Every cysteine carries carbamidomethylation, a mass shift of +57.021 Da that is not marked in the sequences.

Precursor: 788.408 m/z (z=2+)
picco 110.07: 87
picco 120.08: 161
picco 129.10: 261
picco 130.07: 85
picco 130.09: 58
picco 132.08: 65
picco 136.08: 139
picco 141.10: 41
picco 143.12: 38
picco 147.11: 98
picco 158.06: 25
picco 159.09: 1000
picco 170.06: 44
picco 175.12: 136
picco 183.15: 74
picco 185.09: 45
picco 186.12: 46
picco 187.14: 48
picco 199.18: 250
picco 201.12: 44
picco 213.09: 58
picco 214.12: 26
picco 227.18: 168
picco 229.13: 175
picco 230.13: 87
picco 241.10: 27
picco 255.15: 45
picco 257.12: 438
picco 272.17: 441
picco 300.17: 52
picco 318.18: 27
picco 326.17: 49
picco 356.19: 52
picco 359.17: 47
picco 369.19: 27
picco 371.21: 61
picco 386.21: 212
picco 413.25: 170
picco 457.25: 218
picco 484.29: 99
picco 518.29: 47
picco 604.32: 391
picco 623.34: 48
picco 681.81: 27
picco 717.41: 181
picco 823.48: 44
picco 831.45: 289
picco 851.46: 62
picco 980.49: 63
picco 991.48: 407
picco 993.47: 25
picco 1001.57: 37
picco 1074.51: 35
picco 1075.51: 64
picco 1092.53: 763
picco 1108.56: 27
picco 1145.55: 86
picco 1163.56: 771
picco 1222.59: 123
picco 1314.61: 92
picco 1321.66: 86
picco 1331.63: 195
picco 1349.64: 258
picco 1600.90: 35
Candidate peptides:
1) LLWATCNLFANPR [almost certain, 99%]
Theoretical neutral mass: 1574.8028 Da
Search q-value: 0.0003
From protein: Xylose isomerase (NEMVEDRAFT_v1g229384, A7S4Q7)
Protein positions: 100-112
Organism: Nematostella vectensis
Observed mass: 1574.801 Da
Assigned peaks:
picco 110.07: 87 <unknown>
picco 120.08: 161 <immonium F>
picco 129.10: 261 <unknown>
picco 130.07: 85 <unknown>
picco 130.09: 58 <unknown>
picco 132.08: 65 <unknown>
picco 136.08: 139 <unknown>
picco 141.10: 41 <unknown>
picco 143.12: 38 <unknown>
picco 147.11: 98 <unknown>
picco 158.06: 25 <unknown>
picco 159.09: 1000 <immonium W>
picco 170.06: 44 <unknown>
picco 175.12: 136 <y1>
picco 183.15: 74 <unknown>
picco 185.09: 45 <unknown>
picco 186.12: 46 <unknown>
picco 187.14: 48 <unknown>
picco 199.18: 250 <a2>
picco 201.12: 44 <unknown>
picco 213.09: 58 <unknown>
picco 214.12: 26 <unknown>
picco 227.18: 168 <b2>
picco 229.13: 175 <unknown>
picco 230.13: 87 <unknown>
picco 241.10: 27 <unknown>
picco 255.15: 45 <y2-NH3>
picco 257.12: 438 <unknown>
picco 272.17: 441 <y2>
picco 300.17: 52 <internal LW>
picco 318.18: 27 <unknown>
picco 326.17: 49 <unknown>
picco 356.19: 52 <unknown>
picco 359.17: 47 <internal WAT>
picco 369.19: 27 <y3-NH3>
picco 371.21: 61 <internal LWA>
picco 386.21: 212 <y3>
picco 413.25: 170 <b3>
picco 457.25: 218 <y4>
picco 484.29: 99 <b4>
picco 518.29: 47 <unknown>
picco 604.32: 391 <y5>
picco 623.34: 48 <unknown>
picco 681.81: 27 <unknown>
picco 717.41: 181 <y6>
picco 823.48: 44 <unknown>
picco 831.45: 289 <y7>
picco 851.46: 62 <unknown>
picco 980.49: 63 <unknown>
picco 991.48: 407 <y8>
picco 993.47: 25 <unknown>
picco 1001.57: 37 <unknown>
picco 1074.51: 35 <y9-H2O>
picco 1075.51: 64 <unknown>
picco 1092.53: 763 <y9>
picco 1108.56: 27 <unknown>
picco 1145.55: 86 <y10-H2O>
picco 1163.56: 771 <y10>
picco 1222.59: 123 <unknown>
picco 1314.61: 92 <unknown>
picco 1321.66: 86 <unknown>
picco 1331.63: 195 <y11-H2O>
picco 1349.64: 258 <y11>
picco 1600.90: 35 <unknown>

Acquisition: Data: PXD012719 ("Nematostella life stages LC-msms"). Taxon: Nematostella vectensis. For digestion, trypsin was used. Acquisition instrument: Q Exactive. Processing: isotope clusters collapsed and converted to charge 1; other peaks left as measured.